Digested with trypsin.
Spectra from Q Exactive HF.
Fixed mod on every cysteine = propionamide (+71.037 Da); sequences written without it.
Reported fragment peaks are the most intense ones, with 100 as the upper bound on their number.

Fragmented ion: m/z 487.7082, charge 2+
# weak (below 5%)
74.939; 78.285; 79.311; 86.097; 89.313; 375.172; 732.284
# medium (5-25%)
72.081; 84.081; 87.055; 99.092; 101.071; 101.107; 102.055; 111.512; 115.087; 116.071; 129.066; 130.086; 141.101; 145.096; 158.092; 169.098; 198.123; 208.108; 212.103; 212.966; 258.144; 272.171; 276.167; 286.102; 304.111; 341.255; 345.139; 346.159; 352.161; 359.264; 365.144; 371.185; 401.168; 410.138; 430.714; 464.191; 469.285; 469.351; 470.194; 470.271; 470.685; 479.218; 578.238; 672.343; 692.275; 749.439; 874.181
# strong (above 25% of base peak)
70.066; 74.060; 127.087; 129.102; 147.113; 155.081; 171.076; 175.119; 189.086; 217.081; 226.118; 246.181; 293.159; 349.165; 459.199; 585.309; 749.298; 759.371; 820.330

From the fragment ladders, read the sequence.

A neutral mass of 973.402 Da follows from the precursor at m/z 487.7082 with charge 2+.

y ladder, starting at 19.018 for water plus a proton, read from the C-terminus:
y1 175.119: +156.101 = R
y2 349.165: +174.046 = C(+71.04)
y3 464.191: +115.026 = D
y4 578.238: +114.047 = N
y5 692.275: +114.037 = N
y6 749.298: +57.023 = G
y7 820.330: +71.032 = A
MH+ - last y ion: 154.08 = a gap that may be G + P (this step gives no order)

b series, read from the N-terminus, starting from a proton (1.007):
b2 155.081: +154.074 = a gap that may be G + P (this step gives no order)
b3 226.118: +71.037 = A

Partial sequence: (154.074 Da)AGNNDCR.

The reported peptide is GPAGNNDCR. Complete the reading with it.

154.074: GP, 154.074 by calculation
Peptide mass: 973.404 Da (calculated).

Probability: 99%
Peaks accounted for: 70.066 -> imm P | 87.055 -> imm N | 101.071 -> internal AG-CO | 127.087 -> a(2) | 129.066 -> internal AG | 141.101 -> internal PA-CO | 155.081 -> b(2) | 158.092 -> y(1)-NH3 | 169.098 -> internal PA | 175.119 -> y(1) | 198.123 -> a(3) | 208.108 -> b(3)-H2O | 226.118 -> b(3) | 349.165 -> y(2) | 459.199 -> y(8)++ | 464.191 -> y(3) | 578.238 -> y(4) | 692.275 -> y(5) | 749.298 -> y(6) | 820.330 -> y(7)
Likely co-fragmented peptide: TDSSPNQAR (2+), giving 217.081 -> b(2) | 304.111 -> b(3) | 585.309 -> y(5) | 672.343 -> y(6) | 759.371 -> y(7)